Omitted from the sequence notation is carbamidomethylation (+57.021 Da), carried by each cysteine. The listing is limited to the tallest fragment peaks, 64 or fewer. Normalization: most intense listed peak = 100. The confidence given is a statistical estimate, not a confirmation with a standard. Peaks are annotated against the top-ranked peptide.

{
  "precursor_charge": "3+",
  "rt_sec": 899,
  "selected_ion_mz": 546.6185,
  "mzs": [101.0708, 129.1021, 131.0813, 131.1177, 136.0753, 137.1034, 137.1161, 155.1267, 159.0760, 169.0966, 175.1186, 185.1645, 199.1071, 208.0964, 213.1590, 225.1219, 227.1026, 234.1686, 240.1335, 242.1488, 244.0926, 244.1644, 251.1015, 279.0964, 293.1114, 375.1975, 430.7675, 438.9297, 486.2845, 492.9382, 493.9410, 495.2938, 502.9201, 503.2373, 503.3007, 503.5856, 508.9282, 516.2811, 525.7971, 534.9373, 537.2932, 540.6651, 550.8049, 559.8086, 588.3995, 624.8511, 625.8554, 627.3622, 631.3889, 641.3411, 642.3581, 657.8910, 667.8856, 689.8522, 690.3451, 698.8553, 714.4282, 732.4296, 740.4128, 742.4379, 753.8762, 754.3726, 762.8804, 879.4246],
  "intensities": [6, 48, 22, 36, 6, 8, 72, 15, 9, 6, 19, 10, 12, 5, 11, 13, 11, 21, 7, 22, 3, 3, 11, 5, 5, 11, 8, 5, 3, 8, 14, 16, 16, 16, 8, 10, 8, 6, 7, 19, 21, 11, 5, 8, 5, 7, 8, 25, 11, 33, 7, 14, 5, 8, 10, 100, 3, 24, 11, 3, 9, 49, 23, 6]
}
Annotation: 175.1186 (y1); 375.1975 (y3); 631.3889 (y5); 732.4296 (y6); 430.7675 (y7++); 495.2938 (y8++); 559.8086 (y9++); 641.3411 (y10++); 698.8553 (y11++); 762.8804 (y12++); 508.9282 (y12+++); 242.1488 (b2); 714.4282 (y6-H2O); 486.2845 (y8-H2O++); 550.8049 (y9-H2O++); 689.8522 (y11-H2O++); 690.3451 (y11-NH3++); 753.8762 (y12-H2O++); 754.3726 (y12-NH3++); 225.1219 (b2-NH3); 244.0926 (internal QD); 251.1015 (internal DY-CO); 279.0964 (internal DY); 293.1114 (internal YE); 101.0708 (imm. Q); 136.0753 (imm. Y)
Best candidate: LQDYEEKTKKAER
Reliability: high
Competing matches: -
Formula: C70H116N20O25 | Precursor mass error: -5.1 ppm | Matched intensity: 44% | Observed mass: 1636.834 Da | Residues the ladder does not order: A11-E12

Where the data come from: Sample origin: Homo sapiens. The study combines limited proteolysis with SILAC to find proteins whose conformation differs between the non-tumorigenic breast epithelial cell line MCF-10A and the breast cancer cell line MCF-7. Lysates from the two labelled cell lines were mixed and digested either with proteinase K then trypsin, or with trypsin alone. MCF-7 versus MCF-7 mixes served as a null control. Recorded for this sample: material: cell lysate; method: SILAC, Q Exactive; silac pair: MCF-10A vs MCF-7. Cleaved with trypsin. Dissociation method: HCD.